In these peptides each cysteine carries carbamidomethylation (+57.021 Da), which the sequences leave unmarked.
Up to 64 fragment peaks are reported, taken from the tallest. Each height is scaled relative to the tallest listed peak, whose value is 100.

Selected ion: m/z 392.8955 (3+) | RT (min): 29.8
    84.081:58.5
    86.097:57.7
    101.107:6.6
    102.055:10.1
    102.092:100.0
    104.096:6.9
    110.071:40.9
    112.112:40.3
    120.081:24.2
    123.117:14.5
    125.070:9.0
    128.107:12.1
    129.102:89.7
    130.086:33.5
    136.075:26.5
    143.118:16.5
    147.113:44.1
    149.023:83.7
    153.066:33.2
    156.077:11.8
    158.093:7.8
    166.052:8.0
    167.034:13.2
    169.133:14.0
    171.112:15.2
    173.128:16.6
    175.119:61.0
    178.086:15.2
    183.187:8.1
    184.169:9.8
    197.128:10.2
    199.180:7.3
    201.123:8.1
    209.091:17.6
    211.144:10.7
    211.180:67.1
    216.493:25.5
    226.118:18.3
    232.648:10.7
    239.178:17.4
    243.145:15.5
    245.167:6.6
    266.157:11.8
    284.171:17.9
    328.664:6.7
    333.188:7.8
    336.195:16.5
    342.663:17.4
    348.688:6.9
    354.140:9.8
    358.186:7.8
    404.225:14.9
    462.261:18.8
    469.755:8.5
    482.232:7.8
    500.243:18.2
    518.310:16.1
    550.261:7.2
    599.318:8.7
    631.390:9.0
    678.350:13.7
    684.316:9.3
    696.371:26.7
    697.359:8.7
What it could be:
* [+26.0157]-VINKPVSEHK: moderate
Assignments:
| m/z | ion |
|---|---|
| 129.102 | y1-H2O |
| 211.180 | a2 |
| 84.081 | immonium K-NH3 |
| 86.097 | immonium L/I |
| 147.113 | y1 |
| 110.071 | immonium H |
| 130.086 | y1-NH3 |
| 696.371 | y6 |
| 500.243 | y4 |
| 284.171 | y2 |
| 239.178 | b2 |
| 336.195 | b3-NH3 |
| 404.225 | y7-NH3++ |
| 678.350 | y6-H2O |
| 232.648 | b4-NH3++ |
| 102.055 | immonium E |
| 354.140 | internal SEH |
| 599.318 | y5 |
| 469.755 | y8++ |
| 482.232 | y4-H2O |
| 550.261 | internal PVSEH |
| 348.688 | y6++ |
| 101.107 | immonium K |

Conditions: The analysed material came from Mus musculus. Experimental condition: strain: C57BL/6; material: jejunum enterocytes. Proteins were cut into peptides with trypsin. Note that fragmentation was by HCD.